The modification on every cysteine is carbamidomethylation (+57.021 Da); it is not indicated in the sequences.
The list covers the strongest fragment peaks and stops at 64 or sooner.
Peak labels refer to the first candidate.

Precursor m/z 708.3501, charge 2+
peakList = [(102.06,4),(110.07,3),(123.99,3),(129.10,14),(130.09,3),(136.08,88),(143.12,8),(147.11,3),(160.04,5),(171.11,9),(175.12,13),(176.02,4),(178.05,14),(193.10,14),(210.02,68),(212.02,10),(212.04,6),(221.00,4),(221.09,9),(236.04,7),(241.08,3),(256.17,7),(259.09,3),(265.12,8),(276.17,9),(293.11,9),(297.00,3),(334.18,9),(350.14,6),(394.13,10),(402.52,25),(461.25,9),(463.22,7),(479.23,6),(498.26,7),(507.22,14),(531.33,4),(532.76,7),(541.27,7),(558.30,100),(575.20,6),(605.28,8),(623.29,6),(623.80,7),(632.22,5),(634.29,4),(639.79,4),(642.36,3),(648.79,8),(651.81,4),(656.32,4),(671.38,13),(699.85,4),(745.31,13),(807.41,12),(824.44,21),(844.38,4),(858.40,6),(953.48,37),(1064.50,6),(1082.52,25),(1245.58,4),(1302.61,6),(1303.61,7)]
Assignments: 175.12 y1 +R; 276.17 y2 +T; 461.25 y4 +GQ; 558.30 y5 +P; 671.38 y6 +I; 824.44 y7 +H(ox); 953.48 y8 +E; 1082.52 y9 +E; 1245.58 y10 +Y; 623.29 y10^2+; 1302.61 y11 +G; 651.81 y11^2+; 171.11 b2 +LG; 334.18 b3 +Y; 463.22 b4 +E; 745.31 b6 +EH(ox); 858.40 b7 +I; 541.27 y5-NH3; 807.41 y7-NH3; 1064.50 y9-H2O; 532.76 y9-H2O^2+; 143.12 a2; 193.10 int GY-CO; 221.09 int GY; 241.08 int EE-H2O; 259.09 int EE; 265.12 int YE-CO; 293.11 int YE; 350.14 int GYE; 102.06 imm(E); 110.07 imm(H); 136.08 imm(Y); 623.80 y10^2+ isotope; 1303.61 y11 isotope
Proposed peptide: LGYEEH(ox)IPGQTR (90%)
Elemental formula: C61H94N18O21 | Calculated monoisotopic mass: 1414.6841 Da | Share of listed intensity explained: 65% | Bond coverage: 10 of 11 | Precursor neutral mass: 1414.686 Da | Order not fixed by the main ion series: G9-Q10

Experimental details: Species listed for the study: Homo sapiens and Mus musculus. The protein sample was treated with trypsin for digestion. Spectra were acquired on Q Exactive.